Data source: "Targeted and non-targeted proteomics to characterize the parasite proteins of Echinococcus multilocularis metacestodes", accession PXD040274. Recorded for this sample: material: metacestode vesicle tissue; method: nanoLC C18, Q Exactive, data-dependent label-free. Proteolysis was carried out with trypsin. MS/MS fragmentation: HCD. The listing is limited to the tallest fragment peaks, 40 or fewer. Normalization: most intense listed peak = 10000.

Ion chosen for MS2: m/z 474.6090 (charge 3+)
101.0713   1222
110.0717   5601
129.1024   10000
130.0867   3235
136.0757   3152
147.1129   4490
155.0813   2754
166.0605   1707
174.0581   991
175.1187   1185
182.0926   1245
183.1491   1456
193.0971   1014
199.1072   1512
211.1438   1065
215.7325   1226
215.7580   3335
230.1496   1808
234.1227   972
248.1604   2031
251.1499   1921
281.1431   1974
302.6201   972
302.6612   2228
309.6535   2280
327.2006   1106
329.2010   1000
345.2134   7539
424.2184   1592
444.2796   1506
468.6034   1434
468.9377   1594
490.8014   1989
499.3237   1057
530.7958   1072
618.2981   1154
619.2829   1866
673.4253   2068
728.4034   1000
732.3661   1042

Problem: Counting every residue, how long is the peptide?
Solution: It has 13 residues.

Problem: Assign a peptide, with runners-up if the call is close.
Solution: QALEHGITKVPTK [0.99]

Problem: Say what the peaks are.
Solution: 147.1129 = y1; 248.1604 = y2; 345.2134 = y3; 444.2796 = y4; 673.4253 = y6; 490.8014 = y9²⁺; 129.1024 = y1-H2O; 130.0867 = y1-NH3; 230.1496 = y2-H2O; 327.2006 = y3-H2O; 182.0926 = b2-H2O; 424.2184 = b4-H2O; 281.1431 = b5-H2O²⁺; 618.2981 = b6-H2O; 619.2829 = b6-NH3; 309.6535 = b6-H2O²⁺; 732.3661 = b7-NH3; 530.7958 = b10-NH3²⁺; 101.0713 = a1; 468.6034 = precursor-H2O³⁺; 468.9377 = precursor-NH3³⁺; 199.1072 = internal PT; 110.0717 = imm H